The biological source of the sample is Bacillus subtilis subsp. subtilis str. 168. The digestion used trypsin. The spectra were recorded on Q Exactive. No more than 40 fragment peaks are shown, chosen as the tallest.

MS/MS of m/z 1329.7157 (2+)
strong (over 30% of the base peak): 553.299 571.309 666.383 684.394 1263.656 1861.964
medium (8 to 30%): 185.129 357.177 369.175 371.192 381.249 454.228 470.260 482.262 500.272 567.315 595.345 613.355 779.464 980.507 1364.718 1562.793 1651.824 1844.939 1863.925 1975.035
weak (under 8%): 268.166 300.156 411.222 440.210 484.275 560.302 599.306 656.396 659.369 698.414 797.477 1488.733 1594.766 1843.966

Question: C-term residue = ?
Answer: It is lysine (K).

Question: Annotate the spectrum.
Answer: 560.302: y_5+, 659.369: y_6+ +V, 980.507: y_9+ +SAY, 1263.656: y_12+ +PSV, 1364.718: y_13+ +T, 1651.824: y_16+ +GTE, 1861.964: y_18+ +PI, 1975.035: y_19+ +I, 185.129: b_2+ +AI, 371.192: b_4+ +AD, 470.260: b_5+ +V, 571.309: b_6+ +T, 684.394: b_7+ +I, 797.477: b_8+ +I, 1843.966: y_18-H2O+, 1844.939: y_18-NH3+, 553.299: b_6-H2O+, 666.383: b_7-H2O+, 779.464: b_8-H2O+, 656.396: a_7+, 268.166: internal PIG, 300.156: internal IAD, 381.249: internal IPIG, 599.306: internal PIGTET

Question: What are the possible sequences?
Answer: AIADVTIIPIGTETPSVSAYVADVQK (secure)

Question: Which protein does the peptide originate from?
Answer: UPF0045 protein YqgV (yqgV, P54499), residues 2 to 27.

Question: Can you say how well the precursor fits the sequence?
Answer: Using the theoretical m/z of 1329.7155, one obtains an error of +0.2 ppm.